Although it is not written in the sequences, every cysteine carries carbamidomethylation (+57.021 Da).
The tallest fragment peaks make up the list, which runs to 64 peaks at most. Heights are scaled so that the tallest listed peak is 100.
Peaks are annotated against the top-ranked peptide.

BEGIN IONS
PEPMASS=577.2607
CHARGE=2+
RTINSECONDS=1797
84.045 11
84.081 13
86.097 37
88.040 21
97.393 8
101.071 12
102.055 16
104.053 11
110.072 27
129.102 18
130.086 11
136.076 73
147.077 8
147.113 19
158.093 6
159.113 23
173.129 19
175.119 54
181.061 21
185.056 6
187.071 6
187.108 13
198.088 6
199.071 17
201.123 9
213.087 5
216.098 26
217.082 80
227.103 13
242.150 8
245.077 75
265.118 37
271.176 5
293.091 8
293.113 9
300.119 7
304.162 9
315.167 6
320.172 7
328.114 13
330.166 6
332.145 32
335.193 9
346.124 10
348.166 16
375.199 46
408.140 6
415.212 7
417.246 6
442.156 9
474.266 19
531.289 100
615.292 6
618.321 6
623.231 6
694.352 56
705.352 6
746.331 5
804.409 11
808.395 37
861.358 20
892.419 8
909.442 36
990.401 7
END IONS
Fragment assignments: y1 at 175.119, y2 at 304.162, y3 at 375.199, y4 at 474.266, y5 at 531.289, y6 at 694.352, y7 at 808.395, y8 at 909.442, b2 at 245.077, b3 at 346.124, b5 at 623.231, y1-17 at 158.093, y8-17 at 892.419, b3-18 at 328.114, b4-18 at 442.156, a1 at 88.040, a2 at 217.082, internal TN-18 at 198.088, internal TN at 216.098, imm(E-18) at 84.045, imm(E) at 102.055, imm(Y) at 136.076
Peptide: DETNYGVAER 99%
Chemical formula: C47H72N14O20 | Monoisotopic mass: 1152.5047 Da | Precursor error: +1.8 ppm | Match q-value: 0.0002 | Protein match: Small ribosomal subunit protein RACK1 (PLOB_00002795, A0ABN8NAS7) | Residues: 48-57 | Taxon: Porites lobata | Precursor neutral mass: 1152.507 Da

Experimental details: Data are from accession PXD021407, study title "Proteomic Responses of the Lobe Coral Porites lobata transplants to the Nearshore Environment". The sample was sourced from Porites lobata. The sample: material: coral fragment; extract: host S9 post-mitochondrial protein fraction, tryptic digest. The proteins had been digested by trypsin. The instrument in this experiment was Q Exactive; ions were fragmented by HCD.